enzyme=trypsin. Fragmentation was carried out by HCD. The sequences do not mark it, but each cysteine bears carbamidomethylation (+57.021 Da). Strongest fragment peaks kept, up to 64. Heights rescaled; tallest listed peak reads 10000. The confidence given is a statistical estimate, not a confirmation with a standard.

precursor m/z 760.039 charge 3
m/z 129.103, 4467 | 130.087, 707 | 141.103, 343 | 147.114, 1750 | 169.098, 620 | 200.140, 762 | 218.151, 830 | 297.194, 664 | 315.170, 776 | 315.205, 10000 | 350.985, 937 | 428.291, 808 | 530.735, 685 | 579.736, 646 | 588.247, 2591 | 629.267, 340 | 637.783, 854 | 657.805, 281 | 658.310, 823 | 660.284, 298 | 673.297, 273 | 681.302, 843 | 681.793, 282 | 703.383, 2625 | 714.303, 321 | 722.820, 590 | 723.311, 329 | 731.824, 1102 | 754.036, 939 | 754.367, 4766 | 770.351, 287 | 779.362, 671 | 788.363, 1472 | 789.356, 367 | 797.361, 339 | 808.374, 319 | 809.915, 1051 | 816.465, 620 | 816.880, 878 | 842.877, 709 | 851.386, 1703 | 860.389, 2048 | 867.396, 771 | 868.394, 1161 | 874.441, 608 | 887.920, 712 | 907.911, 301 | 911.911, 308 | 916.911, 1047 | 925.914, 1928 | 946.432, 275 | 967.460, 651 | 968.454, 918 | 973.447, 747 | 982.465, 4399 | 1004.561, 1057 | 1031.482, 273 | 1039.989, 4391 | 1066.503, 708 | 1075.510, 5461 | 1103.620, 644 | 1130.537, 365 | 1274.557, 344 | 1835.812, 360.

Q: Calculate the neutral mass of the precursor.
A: The value is 2277.095 Da, the product of (m/z − 1.00728) and 3.

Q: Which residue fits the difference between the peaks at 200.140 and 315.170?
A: The two peaks differ by 115.030; this matches aspartate (D), residue mass 115.027.

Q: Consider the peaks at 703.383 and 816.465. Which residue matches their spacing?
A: Measured gap 113.082 versus residue mass 113.084: a match to leucine or isoleucine (L/I).

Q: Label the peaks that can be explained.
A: y1 147.11, y2 218.15, y3 315.21, y4 428.29, y7 703.38, y8 816.47, y10 1004.56, y11 1103.62, y15²⁺ 809.92, y16²⁺ 874.44, y19²⁺ 1039.99, y20²⁺ 1075.51, b2 200.14, b3 315.17, b6 660.28, b9²⁺ 530.74, b10²⁺ 588.25, b11 1274.56, b11²⁺ 637.78, b12²⁺ 681.30, b13²⁺ 731.82, b14²⁺ 788.36, b15²⁺ 816.88, b16²⁺ 860.39, b17²⁺ 925.91, b18²⁺ 982.47, b20²⁺ 1066.50, y1-H2O 129.10, y1-NH3 130.09, y3-H2O 297.19, y19-NH3²⁺ 1031.48, b10-NH3²⁺ 579.74, b11-NH3²⁺ 629.27, b13-H2O²⁺ 722.82, b13-NH3²⁺ 723.31, b14-H2O²⁺ 779.36, b15-NH3²⁺ 808.37, b16-H2O²⁺ 851.39, b17-H2O²⁺ 916.91, b18-H2O²⁺ 973.45, parent-H2O³⁺ 754.04, parent-NH3³⁺ 754.37, int PA-CO 141.10, int PA 169.10

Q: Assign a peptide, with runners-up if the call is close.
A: KADSEEERDDVSTLGSMLPAK
Conf.: confident, 99%
Could also be: -

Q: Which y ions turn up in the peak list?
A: y1, y2, y3, y4, y7, y8, y10, y11, y15, y16, y19 and y20.

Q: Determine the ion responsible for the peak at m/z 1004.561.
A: At m/z 1004.561 the ion is y10, which denotes the last 10 residues (STLGSMLPAK), charge 1+.